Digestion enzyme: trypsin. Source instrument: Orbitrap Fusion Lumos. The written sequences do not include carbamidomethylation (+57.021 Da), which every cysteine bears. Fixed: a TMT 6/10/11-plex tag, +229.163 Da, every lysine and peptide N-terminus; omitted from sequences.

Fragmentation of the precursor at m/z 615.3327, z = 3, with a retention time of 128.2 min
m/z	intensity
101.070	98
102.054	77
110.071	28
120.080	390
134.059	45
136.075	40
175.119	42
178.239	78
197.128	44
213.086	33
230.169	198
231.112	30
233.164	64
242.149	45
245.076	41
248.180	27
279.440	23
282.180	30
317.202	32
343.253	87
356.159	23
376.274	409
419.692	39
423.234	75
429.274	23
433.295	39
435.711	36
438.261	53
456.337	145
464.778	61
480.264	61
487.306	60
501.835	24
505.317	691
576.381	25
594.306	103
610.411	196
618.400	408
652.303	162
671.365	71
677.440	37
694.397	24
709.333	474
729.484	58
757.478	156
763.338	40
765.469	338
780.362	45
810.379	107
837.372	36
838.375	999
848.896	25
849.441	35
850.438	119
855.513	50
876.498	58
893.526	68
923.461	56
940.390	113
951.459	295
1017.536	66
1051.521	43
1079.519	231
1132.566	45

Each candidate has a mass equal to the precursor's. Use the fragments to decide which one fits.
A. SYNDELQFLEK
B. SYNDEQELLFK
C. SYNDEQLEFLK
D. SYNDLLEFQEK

A, which is SYNDELQFLEK. Matched b and y ion counts: 12 for A, 6 for B, 8 for C and 6 for D.

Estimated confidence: confident
Marked peaks: 838.38 is b5, 505.32 is y2, 709.33 is b4, 376.27 is y1, 618.40 is y3, 120.08 is Imm-F, 765.47 is y4, 951.46 is b6, 1079.52 is b7, 230.17 is whole tag, 810.38 is a5, 594.31 is b3, 101.07 is Imm-Q, 102.05 is Imm-E, 893.53 is y5, 480.26 is b2, 487.31 is y2-H2O, 876.50 is y5-NH3, 923.46 is a6, 438.26 is y5-H2O(2+), 242.15 is int. LQ, 1051.52 is a7, 245.08 is int. DE, 136.08 is Imm-Y, 317.20 is b1